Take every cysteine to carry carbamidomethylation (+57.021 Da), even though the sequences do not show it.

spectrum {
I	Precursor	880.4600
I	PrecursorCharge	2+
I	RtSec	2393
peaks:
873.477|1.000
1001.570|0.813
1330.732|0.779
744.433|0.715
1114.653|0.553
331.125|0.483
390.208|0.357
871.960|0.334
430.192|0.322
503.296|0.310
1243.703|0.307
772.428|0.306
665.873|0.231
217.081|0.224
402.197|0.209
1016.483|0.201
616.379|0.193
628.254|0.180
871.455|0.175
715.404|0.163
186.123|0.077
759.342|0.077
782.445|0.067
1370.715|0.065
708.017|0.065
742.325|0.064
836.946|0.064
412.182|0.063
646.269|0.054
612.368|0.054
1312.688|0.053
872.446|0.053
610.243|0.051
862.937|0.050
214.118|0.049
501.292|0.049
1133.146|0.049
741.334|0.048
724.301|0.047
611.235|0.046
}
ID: SENVSELKEGAILGTGR 99%
Molecular formula: C73H126N22O28 | Precursor mass error: -3.3 ppm | Intensity explained: 94% | Protein's organism: Homo sapiens | Neutral mass: 1758.905 Da | Residues the ladder does not order: G10-A11, G14-R17
Annotated peaks:
186.12 → internal NV-CO
214.12 → internal NV
217.08 → b2
331.13 → b3
390.21 → y4
402.20 → a4
412.18 → b4-H2O
430.19 → b4
501.29 → y10++
503.30 → y5
616.38 → y6
628.25 → b6-H2O
646.27 → b6
665.87 → y13++
715.40 → y14++
741.33 → b7-H2O
742.33 → b7-NH3
744.43 → y8
759.34 → b7
772.43 → y15++
836.95 → y16++
871.46 → precursor-H2O++
871.96 → precursor-NH3++
873.48 → y9
1001.57 → y10
1016.48 → b9
1114.65 → y11
1243.70 → y12
1330.73 → y13
1370.72 → b13

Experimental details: Taxon: Homo sapiens. The experiment used HCD for fragmentation.